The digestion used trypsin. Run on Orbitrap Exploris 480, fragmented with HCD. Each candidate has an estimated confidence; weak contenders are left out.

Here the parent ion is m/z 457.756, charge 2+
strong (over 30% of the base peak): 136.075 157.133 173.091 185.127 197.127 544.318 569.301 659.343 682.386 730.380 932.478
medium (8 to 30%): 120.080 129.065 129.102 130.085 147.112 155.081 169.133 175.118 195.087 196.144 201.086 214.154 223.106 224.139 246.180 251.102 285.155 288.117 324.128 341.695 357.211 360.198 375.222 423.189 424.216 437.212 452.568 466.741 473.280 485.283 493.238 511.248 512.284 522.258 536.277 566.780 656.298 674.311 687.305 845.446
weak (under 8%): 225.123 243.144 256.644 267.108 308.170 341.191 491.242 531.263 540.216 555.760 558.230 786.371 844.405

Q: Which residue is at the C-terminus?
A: R, that is, arginine.

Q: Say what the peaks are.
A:
y1	175.118
y3	360.198
y4	473.280
y5	544.318
y6	659.343
y7	730.380
b2	185.127
b5-H2O	424.216
a2	157.133

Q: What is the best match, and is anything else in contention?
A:
- ALADALANR | high

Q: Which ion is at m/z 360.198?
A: The peak at m/z 360.198 is the ion y3, which here means the last 3 residues (ANR), charge 1+.